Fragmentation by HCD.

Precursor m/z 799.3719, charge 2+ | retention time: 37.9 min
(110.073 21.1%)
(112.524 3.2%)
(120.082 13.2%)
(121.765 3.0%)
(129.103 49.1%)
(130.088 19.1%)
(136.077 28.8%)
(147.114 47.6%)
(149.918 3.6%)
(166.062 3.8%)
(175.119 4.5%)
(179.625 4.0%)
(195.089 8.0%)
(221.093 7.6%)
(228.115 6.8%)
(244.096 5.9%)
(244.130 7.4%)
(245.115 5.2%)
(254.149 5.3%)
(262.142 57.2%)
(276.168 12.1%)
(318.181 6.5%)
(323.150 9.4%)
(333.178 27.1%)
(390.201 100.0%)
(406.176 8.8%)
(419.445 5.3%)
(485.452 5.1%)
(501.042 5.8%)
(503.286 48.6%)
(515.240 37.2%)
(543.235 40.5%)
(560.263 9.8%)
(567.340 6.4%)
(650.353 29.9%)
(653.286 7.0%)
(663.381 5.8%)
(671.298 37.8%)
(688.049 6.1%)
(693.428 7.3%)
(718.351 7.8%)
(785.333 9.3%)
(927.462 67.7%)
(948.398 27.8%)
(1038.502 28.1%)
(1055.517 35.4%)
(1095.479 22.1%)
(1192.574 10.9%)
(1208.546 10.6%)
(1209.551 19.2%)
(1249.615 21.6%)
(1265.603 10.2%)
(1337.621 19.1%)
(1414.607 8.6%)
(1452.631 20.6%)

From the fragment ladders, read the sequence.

Precursor at m/z 799.3719 and 2+, hence neutral mass 1596.729 Da.

Reading from the C-terminal end, the y series starts at water plus a proton (19.018):
y1 147.114: +128.096 = K
y2 262.142: +115.028 = a mass that would fit D
y3 333.178: +71.036 = A
y4 390.201: +57.023 = G
y5 503.286: +113.085 = L/I
y6 650.353: +147.067 = F
y(n) 927.462: +277.109 = a gap (could be N + Y, in either order)
y(n) 1055.517: +128.055 = Q
y(n) 1192.574: +137.057 = H
y(n) 1249.615: +57.041 = G
Spacing between the final y ion and MH+: 348.12 = residues left unassigned

b series, N-terminal residue first, counted from a proton (1.007):
b2 221.093: +220.086 = a gap (could be G + Y, in either order)
b4 406.176: +185.083 = a gap (could be A + N, or G + Q, in either order)
b5 543.235: +137.059 = H
b6 671.298: +128.063 = Q
b(n) 785.333: +114.035 = a mass that would fit N, or G + G
b(n) 948.398: +163.065 = Y
b(n) 1095.479: +147.081 = F
b(n) 1208.546: +113.067 = L/I

From b 221.093, y 1249.615 and the neutral mass: 128.04 = Q

What the steps support is <gap 220.086>QGHQ<gap 114.035>YFLGA<gap 115.028>K; they leave the rest open. Any L could be I.

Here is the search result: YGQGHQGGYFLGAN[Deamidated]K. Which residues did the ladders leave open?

220.086 Da is YG, whose residues add up to 220.085.
114.035 Da is GG, whose residues add up to 114.043.
115.028 Da is N[Deamidated], whose residues add up to 115.027.
Total: 1596.732 Da calculated, 1596.729 Da from the precursor.

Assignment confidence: high, 99%
Peak identities: Imm-H 110.07; Imm-F 120.08; y1-18 129.10; y1-17 130.09; Imm-Y 136.08; y1 147.11; GH internal 195.09; b2 221.09; GAN[Deamidated] internal 244.10; y2-18 244.13; y2-17 245.12; y2 262.14; FLG internal 318.18; QGH internal 323.15; y3 333.18; y4 390.20; b4 406.18; y5 503.29; a5 515.24; b5 543.24; y6 650.35; b6-18 653.29; b6 671.30; b8 785.33; y9 927.46; b9 948.40; y10-17 1038.50; y10 1055.52; b10 1095.48; y11 1192.57; b11 1208.55; y12 1249.62